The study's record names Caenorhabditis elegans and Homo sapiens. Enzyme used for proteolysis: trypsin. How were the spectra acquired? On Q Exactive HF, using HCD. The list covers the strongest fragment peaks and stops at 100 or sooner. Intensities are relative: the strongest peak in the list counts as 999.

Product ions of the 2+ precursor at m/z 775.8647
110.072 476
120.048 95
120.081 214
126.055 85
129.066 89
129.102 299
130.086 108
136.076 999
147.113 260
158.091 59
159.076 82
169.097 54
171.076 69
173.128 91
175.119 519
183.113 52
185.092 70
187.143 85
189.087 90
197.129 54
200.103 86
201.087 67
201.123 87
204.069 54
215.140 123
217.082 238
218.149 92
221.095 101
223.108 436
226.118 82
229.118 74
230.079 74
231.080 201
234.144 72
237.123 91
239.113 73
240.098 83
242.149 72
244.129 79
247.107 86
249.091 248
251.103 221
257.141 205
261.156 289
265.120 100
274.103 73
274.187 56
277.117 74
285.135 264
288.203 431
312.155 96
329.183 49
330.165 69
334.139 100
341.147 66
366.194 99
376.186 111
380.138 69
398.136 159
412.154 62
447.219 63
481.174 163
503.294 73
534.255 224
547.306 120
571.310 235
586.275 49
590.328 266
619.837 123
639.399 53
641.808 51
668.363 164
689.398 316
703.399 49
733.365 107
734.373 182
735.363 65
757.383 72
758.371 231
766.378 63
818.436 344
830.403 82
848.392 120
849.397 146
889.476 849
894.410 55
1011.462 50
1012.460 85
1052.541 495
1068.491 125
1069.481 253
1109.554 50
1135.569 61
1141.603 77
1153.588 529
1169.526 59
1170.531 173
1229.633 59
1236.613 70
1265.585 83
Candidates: {"SYM[Oxidation]TYAEVSNTLR": 0.99}
Chemical formula: C66H103N17O24S | Intensity explained: 40% | Organism: Caenorhabditis elegans | Residues whose order the peaks leave open: S1-Y2, N10-T11
Peak assignments: 136.076 (imm Y), 889.476 (y8), 1153.588 (y10), 175.119 (y1), 1052.541 (y9), 223.108 (a2), 288.203 (y2), 818.436 (y7), 689.398 (y6), 590.328 (y5), 251.103 (b2), 481.174 (b4-H2O), 398.136 (b3), 334.139 (b3-CH4SO), 503.294 (y4), 412.154 (int. YM[Oxidation]T), 1135.569 (y10-H2O), 158.091 (y1-NH3), 641.808 (y11-H2O++), 329.183 (int. NTL)